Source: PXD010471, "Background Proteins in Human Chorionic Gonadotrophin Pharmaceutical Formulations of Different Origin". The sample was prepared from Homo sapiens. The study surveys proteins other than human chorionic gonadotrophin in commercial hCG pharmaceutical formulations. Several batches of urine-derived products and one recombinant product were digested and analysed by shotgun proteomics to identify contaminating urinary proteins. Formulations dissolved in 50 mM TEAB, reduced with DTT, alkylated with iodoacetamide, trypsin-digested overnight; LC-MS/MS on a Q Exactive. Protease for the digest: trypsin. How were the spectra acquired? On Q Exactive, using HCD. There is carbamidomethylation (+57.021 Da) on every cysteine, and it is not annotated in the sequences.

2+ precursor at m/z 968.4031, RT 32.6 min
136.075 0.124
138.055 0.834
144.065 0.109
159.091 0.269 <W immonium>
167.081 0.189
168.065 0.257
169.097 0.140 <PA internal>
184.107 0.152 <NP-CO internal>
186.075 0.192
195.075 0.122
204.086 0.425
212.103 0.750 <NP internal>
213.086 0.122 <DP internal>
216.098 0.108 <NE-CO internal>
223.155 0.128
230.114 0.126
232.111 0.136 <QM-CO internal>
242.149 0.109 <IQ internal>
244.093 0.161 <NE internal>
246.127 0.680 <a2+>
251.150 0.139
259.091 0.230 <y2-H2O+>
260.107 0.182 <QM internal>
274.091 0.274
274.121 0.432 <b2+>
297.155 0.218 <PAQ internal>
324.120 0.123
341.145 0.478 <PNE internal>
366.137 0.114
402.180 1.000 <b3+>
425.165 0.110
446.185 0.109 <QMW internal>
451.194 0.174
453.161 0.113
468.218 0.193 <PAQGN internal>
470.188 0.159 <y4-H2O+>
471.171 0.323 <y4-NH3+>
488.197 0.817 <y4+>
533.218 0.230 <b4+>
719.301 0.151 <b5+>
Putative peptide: CIQMWFDPAQGNPNEE
Confidence: 90%
Mods: only the fixed ones; Calculated monoisotopic mass: 1934.7927 Da; Mass error: -0.6 ppm; Matched intensity: 67%; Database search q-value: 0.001; Taxon: Homo sapiens; Neutral mass: 1934.792 Da; Order not shown by the fragments: C1-I2, F6-N12, P13-E16